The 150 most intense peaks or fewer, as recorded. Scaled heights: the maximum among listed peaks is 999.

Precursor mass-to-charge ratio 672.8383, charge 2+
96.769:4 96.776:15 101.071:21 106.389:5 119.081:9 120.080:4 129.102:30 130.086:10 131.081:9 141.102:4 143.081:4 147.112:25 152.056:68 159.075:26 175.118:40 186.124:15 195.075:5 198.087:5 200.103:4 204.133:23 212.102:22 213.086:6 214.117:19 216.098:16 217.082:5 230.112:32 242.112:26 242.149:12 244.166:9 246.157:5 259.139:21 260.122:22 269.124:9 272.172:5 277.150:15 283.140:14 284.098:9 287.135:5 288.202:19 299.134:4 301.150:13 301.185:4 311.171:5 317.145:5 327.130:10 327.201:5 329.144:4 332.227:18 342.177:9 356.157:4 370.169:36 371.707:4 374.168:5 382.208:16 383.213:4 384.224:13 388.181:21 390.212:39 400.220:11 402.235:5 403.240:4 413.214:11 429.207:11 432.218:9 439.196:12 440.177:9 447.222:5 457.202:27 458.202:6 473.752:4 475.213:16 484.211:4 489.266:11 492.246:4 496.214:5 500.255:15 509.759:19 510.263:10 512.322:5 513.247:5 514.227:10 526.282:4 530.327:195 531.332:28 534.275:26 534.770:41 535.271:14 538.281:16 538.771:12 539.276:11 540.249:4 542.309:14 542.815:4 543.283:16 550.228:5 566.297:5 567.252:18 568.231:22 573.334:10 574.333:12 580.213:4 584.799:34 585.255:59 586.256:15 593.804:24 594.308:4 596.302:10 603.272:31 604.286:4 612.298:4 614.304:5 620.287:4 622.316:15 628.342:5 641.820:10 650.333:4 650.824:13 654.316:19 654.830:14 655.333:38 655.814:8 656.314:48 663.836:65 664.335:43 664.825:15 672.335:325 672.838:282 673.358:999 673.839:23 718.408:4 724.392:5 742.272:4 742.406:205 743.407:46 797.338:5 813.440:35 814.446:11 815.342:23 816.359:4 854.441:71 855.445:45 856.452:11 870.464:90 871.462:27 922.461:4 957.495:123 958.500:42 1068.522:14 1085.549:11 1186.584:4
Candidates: {"TGTQSGAPDPTK(+57.02)K": 0.75}
Neutral mass: 1343.662 Da
Peak labels: 147.112 = y_1, 332.227 = y_2, 530.327 = y_4, 742.406 = y_6, 371.707 = y_6++, 813.440 = y_7, 870.464 = y_8, 957.495 = y_9, 1085.549 = y_10, 543.283 = y_10++, 593.804 = y_11++, 622.316 = y_12++, 159.075 = b_2, 260.122 = b_3, 388.181 = b_4, 475.213 = b_5, 603.272 = b_7, 815.342 = b_9, 129.102 = y_1-H2O, 130.086 = y_1-NH3, 512.322 = y_4-H2O, 724.392 = y_6-H2O, 1068.522 = y_10-NH3, 534.275 = y_10-H2O++, 534.770 = y_10-NH3++, 584.799 = y_11-H2O++, 242.112 = b_3-H2O, 370.169 = b_4-H2O, 457.202 = b_5-H2O, 514.227 = b_6-H2O, 585.255 = b_7-H2O, 797.338 = b_9-H2O, 131.081 = a_2, 663.836 = parent-H2O++, 672.838 = parent++, 198.087 = int QS-H2O, 212.102 = int TQ-H2O, 213.086 = int PD, 216.098 = int QS, 230.112 = int TQ, 269.124 = int GTQ-H2O, 287.135 = int GTQ, 299.134 = int TQS-H2O, 317.145 = int TQS, 374.168 = int GTQS, 384.224 = int PTK(+57.02), 596.302 = int PDPTK(+57.02), 101.071 = Imm-Q, 458.202 = b_5-H2O iso1, 531.332 = y_4 iso1, 535.271 = y_10-NH3++ iso1, 586.256 = b_7-H2O iso1, 594.308 = y_11++ iso1, 664.335 = parent-H2O++ iso1, 743.407 = y_6 iso1, 814.446 = y_7 iso1, 871.462 = y_8 iso1, 958.500 = y_9 iso1

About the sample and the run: Recorded for this sample: organism: Synechococcus; treatment: cyanophage infection. Digested with trypsin. The fragmentation method was HCD, and the measurements were made on Q Exactive.